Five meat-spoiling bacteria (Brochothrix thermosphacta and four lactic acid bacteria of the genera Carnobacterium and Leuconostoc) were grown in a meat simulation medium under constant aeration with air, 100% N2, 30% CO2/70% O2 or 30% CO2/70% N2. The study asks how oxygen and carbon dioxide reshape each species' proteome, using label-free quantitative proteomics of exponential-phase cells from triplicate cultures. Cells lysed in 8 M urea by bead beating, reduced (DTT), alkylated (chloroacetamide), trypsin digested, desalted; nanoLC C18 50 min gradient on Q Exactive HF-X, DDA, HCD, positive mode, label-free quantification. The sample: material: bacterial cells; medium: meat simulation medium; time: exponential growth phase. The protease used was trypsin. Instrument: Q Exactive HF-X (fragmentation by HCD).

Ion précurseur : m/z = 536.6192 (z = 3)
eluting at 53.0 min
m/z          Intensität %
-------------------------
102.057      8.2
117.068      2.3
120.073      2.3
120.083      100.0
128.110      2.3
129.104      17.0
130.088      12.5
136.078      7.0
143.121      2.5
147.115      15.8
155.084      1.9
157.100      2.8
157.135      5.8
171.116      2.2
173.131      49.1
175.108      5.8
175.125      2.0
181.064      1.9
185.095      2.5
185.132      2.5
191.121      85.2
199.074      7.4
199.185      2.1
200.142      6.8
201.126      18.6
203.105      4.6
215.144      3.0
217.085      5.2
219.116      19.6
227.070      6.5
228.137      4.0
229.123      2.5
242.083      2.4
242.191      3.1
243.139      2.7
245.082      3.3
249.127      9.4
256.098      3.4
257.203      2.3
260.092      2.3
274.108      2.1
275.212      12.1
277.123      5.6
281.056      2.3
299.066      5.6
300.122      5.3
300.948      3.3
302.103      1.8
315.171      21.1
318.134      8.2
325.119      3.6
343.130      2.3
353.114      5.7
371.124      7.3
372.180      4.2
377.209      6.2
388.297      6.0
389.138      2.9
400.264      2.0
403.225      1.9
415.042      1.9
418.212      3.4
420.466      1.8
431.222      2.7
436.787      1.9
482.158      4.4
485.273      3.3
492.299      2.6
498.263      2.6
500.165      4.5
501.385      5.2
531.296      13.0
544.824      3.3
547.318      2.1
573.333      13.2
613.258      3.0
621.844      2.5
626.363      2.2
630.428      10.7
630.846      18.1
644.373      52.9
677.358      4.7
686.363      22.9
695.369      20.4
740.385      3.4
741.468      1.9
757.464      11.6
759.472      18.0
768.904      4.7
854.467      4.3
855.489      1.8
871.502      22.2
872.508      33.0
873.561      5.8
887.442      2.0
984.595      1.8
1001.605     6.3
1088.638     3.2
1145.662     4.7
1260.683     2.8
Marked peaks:
147.115,y1
275.212,y2
388.297,y3
501.385,y4
630.428,y5
759.472,y6
436.787,y7²⁺
1001.605,y8
1088.638,y9
544.824,y9²⁺
1145.662,y10
573.333,y10²⁺
1260.683,y11
630.846,y11²⁺
695.369,y12²⁺
768.904,y13²⁺
219.116,b2
129.104,y1-H2O
130.088,y1-NH3
257.203,y2-H2O
741.468,y6-H2O
492.299,y8-H2O²⁺
621.844,y11-H2O²⁺
686.363,y12-H2O²⁺
191.121,a2
199.074,int. SE-H2O
215.144,int. EL-CO
217.085,int. SE
227.070,int. ED-H2O
242.083,int. DGS-H2O
242.191,int. LK
243.139,int. EL
245.082,int. ED
249.127,int. FE-CO
256.098,int. GSE-H2O
260.092,int. DGS
274.108,int. GSE
277.123,int. FE
302.103,int. EDG
372.180,int. ELE
389.138,int. EDGS
102.057,imm. E
120.083,imm. F
Putative peptide: AFEDGSELEELLKK, 99%
Modifications: none
Molecular formula: C71H114N16O26
Intensity explained: 55%
Backbone bonds with an ion: 13 of 13
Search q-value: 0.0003